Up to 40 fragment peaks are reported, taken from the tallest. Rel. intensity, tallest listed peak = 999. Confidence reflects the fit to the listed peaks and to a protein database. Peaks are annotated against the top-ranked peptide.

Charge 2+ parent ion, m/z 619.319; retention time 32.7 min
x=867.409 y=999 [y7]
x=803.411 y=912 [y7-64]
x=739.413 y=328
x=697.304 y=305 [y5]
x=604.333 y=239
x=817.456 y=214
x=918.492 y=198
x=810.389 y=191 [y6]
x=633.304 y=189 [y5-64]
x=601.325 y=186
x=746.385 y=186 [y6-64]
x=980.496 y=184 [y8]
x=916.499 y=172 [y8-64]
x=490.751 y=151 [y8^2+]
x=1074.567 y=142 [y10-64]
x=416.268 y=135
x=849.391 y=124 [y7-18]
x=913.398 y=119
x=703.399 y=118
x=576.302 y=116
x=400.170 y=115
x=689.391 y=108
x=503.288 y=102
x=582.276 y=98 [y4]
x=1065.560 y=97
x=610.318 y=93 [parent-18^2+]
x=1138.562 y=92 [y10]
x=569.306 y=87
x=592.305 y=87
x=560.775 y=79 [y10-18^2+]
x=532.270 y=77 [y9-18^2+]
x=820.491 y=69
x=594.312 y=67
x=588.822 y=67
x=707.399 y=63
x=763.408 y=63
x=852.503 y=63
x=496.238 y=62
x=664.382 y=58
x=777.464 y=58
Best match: VGTLGLDM[+15.9949]M[+15.9949]LR
How sure: near certain, 99%
Next best: none
Theoretical neutral mass: 1236.6206 Da
Bonds covered: 6 of 10
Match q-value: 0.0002
Precursor neutral mass: 1236.623 Da
Order not fixed by the main ion series: G2-T3, M8-R11

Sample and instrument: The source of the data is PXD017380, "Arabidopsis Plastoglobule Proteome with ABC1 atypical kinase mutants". Organism: Arabidopsis thaliana. The sample: strain: Col-0; time: 2.5 weeks growth; medium: soil, 16 hour photoperiod. Protein digestion was performed with trypsin. Analysis was carried out on Q Exactive.